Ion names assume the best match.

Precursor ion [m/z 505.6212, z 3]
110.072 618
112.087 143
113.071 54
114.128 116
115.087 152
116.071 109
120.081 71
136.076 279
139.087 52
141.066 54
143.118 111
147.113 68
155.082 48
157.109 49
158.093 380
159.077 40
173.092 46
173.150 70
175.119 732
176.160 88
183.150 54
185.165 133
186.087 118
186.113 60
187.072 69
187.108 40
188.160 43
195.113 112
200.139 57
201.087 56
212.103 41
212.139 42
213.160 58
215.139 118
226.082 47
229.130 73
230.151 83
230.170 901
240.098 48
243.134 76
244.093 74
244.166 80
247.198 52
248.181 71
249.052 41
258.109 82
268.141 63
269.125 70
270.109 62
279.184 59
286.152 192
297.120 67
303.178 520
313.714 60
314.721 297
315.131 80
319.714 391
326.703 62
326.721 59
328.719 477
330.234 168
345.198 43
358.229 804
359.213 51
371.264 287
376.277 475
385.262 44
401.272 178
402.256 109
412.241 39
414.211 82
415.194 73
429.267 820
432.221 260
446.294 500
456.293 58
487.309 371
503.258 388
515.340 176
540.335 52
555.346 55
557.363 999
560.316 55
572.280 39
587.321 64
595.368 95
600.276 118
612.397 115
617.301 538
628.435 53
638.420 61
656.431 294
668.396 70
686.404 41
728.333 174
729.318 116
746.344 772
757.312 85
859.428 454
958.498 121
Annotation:
mz,ion
175.119,y1
303.178,y3
432.221,y4
503.258,y5
617.301,y6
746.344,y7
859.428,y8
958.498,y9
557.363,b3
279.184,b3^2+
656.431,b4
328.719,b4^2+
385.262,b5^2+
157.109,y1-H2O
158.093,y1-NH3
229.130,y2-NH3
286.152,y3-NH3
414.211,y4-H2O
415.194,y4-NH3
600.276,y6-NH3
728.333,y7-H2O
729.318,y7-NH3
540.335,b3-NH3
638.420,b4-H2O
319.714,b4-H2O^2+
628.435,a4
159.077,internal EG-CO
173.092,internal AE-CO
185.165,internal VI-CO
186.087,internal NA
187.072,internal EG
201.087,internal AE
213.160,internal VI
215.139,internal IE-CO
226.082,internal EN-H2O
240.098,internal AEG-H2O
243.134,internal IE
244.093,internal EN
258.109,internal AEG
297.120,internal ENA-H2O
315.131,internal ENA
112.087,immonium R-NH3
230.170,intact tag
Candidates:
  QAK(tmt)VIENAEGAR - 0.99
Modifications: a TMT 6/10/11-plex tag on K3
Elemental formula: C61[13C]4H112N19[15N]O21
Error: +0.1 ppm
Bond coverage: 8 of 11
Protein match: Heat shock 70 kDa protein cognate 5 (Hsc70-5, P29845)
Position in protein: 73-84
Organism: Drosophila melanogaster
Neutral mass: 1513.842 Da
Order not fixed by the main ion series: Q1-K3, G10-A11

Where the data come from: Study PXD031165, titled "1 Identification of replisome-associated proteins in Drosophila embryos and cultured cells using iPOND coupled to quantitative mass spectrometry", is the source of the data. The sample was taken from Drosophila melanogaster. Digestion was done with trypsin. Spectra were acquired by HCD fragmentation.